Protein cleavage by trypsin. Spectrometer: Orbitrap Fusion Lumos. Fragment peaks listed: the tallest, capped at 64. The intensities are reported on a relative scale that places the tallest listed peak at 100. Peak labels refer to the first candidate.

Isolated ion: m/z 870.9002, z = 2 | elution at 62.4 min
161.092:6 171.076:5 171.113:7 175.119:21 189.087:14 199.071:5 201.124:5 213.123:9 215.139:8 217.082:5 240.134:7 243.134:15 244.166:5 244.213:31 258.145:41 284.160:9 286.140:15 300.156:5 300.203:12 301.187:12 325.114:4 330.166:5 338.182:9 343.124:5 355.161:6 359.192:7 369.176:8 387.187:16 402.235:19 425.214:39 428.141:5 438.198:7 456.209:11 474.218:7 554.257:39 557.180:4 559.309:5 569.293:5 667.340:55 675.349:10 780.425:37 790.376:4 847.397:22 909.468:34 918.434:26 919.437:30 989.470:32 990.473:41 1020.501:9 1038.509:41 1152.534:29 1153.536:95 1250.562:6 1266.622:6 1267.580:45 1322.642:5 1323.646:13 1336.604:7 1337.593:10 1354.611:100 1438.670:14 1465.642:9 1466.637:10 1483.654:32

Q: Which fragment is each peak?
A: 171.113 internal-GL, 175.119 y1+, 189.087 internal-ES-CO, 199.071 internal-ES-H2O, 215.139 internal-LE-CO, 217.082 internal-ES, 240.134 b3-H2O+, 243.134 internal-LE, 258.145 b3+, 300.156 internal-GLE, 330.166 internal-LES, 338.182 y2+, 359.192 a4+, 369.176 b4-H2O+, 387.187 b4+, 425.214 y3+, 456.209 b5-H2O+, 474.218 b5+, 554.257 y4+, 667.340 y5+, 780.425 y6+, 909.468 y7+, 1020.501 y8-H2O+, 1038.509 y8+, 1153.536 y9+, 1250.562 y10-NH3+, 1267.580 y10+, 1336.604 y11-H2O+, 1337.593 y11-NH3+, 1354.611 y11+, 1465.642 y12-H2O+, 1466.637 y12-NH3+, 1483.654 y12+

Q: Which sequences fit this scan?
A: SGLESNDEEILESYR
Probability correct: 0.99
Lower-ranked matches: n/a

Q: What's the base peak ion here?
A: The ion y11+ gives the peak at m/z 1354.611; it corresponds to the last 11 residues (SNDEEILESYR), charge 1+.

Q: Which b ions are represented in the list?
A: b3, b4 and b5.

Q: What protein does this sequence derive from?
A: Isopentenyl-diphosphate delta-isomerase, putative (EHI_194410, C4LZV4), residues 98 to 112.